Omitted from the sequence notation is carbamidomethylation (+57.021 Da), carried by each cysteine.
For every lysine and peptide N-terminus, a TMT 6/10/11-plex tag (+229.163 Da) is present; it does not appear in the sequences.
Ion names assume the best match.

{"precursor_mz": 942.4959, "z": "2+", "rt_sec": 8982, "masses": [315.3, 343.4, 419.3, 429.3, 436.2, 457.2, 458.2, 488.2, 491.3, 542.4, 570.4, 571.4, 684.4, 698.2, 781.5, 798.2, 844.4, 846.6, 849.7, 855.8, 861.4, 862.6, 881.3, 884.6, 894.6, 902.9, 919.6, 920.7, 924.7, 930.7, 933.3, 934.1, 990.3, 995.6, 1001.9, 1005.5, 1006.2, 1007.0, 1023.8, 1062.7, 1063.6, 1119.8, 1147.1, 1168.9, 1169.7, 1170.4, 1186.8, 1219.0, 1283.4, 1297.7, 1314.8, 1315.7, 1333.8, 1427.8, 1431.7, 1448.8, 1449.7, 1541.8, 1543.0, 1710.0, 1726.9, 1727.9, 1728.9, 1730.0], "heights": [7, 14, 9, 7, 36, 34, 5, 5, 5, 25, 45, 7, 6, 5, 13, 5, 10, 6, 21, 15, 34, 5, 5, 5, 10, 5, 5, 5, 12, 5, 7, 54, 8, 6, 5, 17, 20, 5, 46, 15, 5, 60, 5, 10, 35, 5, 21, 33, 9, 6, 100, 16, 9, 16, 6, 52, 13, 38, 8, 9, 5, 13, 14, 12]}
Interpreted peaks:
1314.8 → y10
1448.8 → b10
1023.8 → b7
570.4 → b3
1541.8 → y12
436.2 → y3
1169.7 → b8-NH3
457.2 → b2
861.4 → y6
542.4 → a3
1186.8 → b8
1005.5 → b7-H2O
1427.8 → y11
343.4 → b1
781.5 → b5
1449.7 → b10 13C
844.4 → y6-NH3
1168.9 → b8-H2O
894.6 → b6
1333.8 → b9
419.3 → y3-NH3
1710.0 → b12
990.3 → y7
1543.0 → y12 13C
315.3 → a1
571.4 → b3 13C
429.3 → a2
1431.7 → b10-NH3
995.6 → a7
1297.7 → y10-NH3
458.2 → b2 13C
862.6 → y6 13C
698.2 → y5
Assignment: LNLPNLEYFDFNR (firm, 99%)
Mods: only the fixed ones
Monoisotopic mass: 1882.9780 Da
Mass error: -0.4 ppm
Explained intensity: 63%
Bond coverage: 10 of 12
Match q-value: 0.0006
Protein: Uncharacterized protein (PAPYR_690, A0ABQ8UW39)
Order not fixed by the main ion series: P4-N5, F11-N12

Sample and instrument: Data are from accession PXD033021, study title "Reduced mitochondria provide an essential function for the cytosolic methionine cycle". The sample under study is from Paratrimastix pyriformis. Digestion of the proteins employed trypsin. The instrument was Orbitrap Fusion, and the fragmentation method was CID. Low-resolution MS/MS; allow 0.5 m/z on fragment masses.